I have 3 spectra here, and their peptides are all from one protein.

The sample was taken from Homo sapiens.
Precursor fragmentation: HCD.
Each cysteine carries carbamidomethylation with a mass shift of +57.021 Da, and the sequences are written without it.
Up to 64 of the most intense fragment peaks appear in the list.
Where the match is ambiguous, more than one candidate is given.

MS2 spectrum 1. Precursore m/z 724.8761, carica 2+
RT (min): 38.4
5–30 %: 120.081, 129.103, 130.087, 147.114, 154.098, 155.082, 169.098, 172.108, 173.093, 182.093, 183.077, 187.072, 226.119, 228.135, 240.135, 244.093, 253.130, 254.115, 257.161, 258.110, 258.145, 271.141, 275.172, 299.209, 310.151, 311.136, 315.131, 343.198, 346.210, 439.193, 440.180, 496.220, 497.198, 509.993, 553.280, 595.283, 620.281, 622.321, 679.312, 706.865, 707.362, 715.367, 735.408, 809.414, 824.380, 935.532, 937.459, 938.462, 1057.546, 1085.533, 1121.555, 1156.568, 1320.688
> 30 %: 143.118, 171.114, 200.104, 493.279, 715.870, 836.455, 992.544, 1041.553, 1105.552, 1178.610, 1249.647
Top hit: QAAGEGVTLEFAQK (prob. 0.99)
Annotated peaks:
y1	147.114
y2	275.172
y3	346.210
y4	493.279
y5	622.321
y6	735.408
y7	836.455
y8	935.532
y9	992.544
y11	1178.610
y12	1249.647
y13	1320.688
b2	200.104
b3	271.141
y1-18	129.103
y1-17	130.087
y2-18	257.161
y2-17	258.145
b2-18	182.093
b2-17	183.077
b3-18	253.130
b3-17	254.115
b4-18	310.151
b4-17	311.136
b5-18	439.193
b5-17	440.180
b6-18	496.220
b6-17	497.198
b7-18	595.283
b9-18	809.414
b10-18	938.462
b11-18	1085.533
b12-18	1156.568
a2	172.108
precursor-18(2+)	715.870
int(GE)	187.072
int(GEG)	244.093
int(AGE)	258.110
int(AGEG)	315.131
imm F	120.081

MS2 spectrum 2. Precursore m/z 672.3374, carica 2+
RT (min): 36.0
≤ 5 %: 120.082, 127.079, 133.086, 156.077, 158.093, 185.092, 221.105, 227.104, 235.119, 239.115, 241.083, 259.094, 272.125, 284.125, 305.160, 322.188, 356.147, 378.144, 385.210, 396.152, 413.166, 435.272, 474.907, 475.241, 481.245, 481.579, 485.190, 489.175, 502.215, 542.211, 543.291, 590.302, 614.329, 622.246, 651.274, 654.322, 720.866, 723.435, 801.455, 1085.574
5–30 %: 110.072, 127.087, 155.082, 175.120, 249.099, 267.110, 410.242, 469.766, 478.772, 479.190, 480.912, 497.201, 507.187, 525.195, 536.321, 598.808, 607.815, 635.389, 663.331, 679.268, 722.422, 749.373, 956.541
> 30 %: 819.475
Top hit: EEEHPSVTLFR (prob. 0.99)
Annotated peaks:
y1	175.120
y2	322.188
y3	435.272
y4	536.321
y5	635.389
y6	722.422
y7	819.475
y7(2+)	410.242
y8	956.541
y8(2+)	478.772
y9	1085.574
y9(2+)	543.291
y10(2+)	607.815
b2	259.094
b4	525.195
b5	622.246
y1-17	158.093
y2-17	305.160
y7-18	801.455
y8-18(2+)	469.766
y10-18(2+)	598.808
b2-18	241.083
b4-18	507.187
a4	497.201
precursor-18(2+)	663.331
int(PS)	185.092
int(HP)	235.119
int(EH-28)	239.115
int(EH-18)	249.099
int(EH)	267.110
int(EEH-18)	378.144
int(PSVT)	385.210
int(EEH)	396.152
imm H	110.072
imm F	120.082

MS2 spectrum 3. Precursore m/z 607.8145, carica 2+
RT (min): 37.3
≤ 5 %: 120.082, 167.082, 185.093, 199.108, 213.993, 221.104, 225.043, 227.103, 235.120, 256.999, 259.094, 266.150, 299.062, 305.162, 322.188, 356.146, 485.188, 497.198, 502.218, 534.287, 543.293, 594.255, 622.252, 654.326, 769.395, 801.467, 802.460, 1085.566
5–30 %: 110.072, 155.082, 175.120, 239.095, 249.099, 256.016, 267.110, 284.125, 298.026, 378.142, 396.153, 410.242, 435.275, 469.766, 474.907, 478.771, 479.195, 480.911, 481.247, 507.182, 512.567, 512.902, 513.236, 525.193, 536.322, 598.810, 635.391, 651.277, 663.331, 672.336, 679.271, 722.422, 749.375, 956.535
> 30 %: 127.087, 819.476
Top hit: EEHPSVTLFR (prob. 0.99)
Annotated peaks:
y1	175.120
y2	322.188
y3	435.275
y4	536.322
y5	635.391
y6	722.422
y7	819.476
y7(2+)	410.242
y8	956.535
y8(2+)	478.771
y9(2+)	543.293
b2	259.094
b3	396.153
y2-17	305.162
y7-18	801.467
y8-18(2+)	469.766
y9-18(2+)	534.287
b3-18	378.142
precursor-18(2+)	598.810
int(PS-18)	167.082
int(PS)	185.093
int(HP)	235.120
int(EH-18)	249.099
int(EH)	267.110
imm H	110.072
imm F	120.082

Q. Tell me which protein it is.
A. Aminoacylase-1 (ACY1, Q03154).

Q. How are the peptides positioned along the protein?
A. EEEHPSVTLFR (7-17), EEHPSVTLFR (8-17), QAAGEGVTLEFAQK (295-308).

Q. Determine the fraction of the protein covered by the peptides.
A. Covered: 25 of 408 residues = 6%.